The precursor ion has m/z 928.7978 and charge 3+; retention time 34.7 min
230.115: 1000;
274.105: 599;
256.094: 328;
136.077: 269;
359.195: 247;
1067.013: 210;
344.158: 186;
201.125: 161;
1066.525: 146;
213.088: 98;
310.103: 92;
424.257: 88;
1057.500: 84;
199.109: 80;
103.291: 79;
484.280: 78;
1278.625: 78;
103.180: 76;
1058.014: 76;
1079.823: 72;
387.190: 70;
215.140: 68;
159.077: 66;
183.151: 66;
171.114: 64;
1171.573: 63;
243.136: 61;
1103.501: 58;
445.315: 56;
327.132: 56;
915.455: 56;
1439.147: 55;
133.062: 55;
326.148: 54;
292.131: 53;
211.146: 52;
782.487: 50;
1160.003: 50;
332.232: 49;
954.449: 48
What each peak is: 133.062 [y1] | 136.077 [imm Y] | 171.114 [GI internal] | 183.151 [PI-CO internal] | 201.125 [IS internal] | 211.146 [PI internal] | 213.088 [y2-NH3] | 215.140 [a2] | 230.115 [y2] | 243.136 [b2] | 292.131 [YQ internal] | 326.148 [y3-H2O] | 327.132 [y3-NH3] | 344.158 [y3] | 359.195 [GIST internal] | 424.257 [PIVN internal] | 954.449 [b7] | 1057.500 [b18-H2O 2+] | 1171.573 [b20 2+]
Proposed peptide: EIYQPWHTFKDNVGISTDPIVNPN (strong, 90%)
Modifications: none
Calculated mass: 2783.3555 Da
Error: +5.8 ppm
Bond coverage: 6 of 23
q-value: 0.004
Protein: Adenylyl-sulfate reductase subunit alpha (aprA, A0A4P6HRV0)
Order not fixed by the main ion series: E1-I2, Y3-H7, T8-I20

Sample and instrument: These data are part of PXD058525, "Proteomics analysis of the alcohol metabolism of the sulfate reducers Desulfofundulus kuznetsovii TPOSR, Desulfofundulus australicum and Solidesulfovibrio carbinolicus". Experimental condition: material: cells; genotype: wild type; treatment: electron donor: methanol; dose: 20 mM; medium: sulfate basal medium with cobalt and vitamin B12; time: mid-exponential phase. Enzyme used for proteolysis: trypsin. Instrument: Orbitrap Exploris 480, HCD.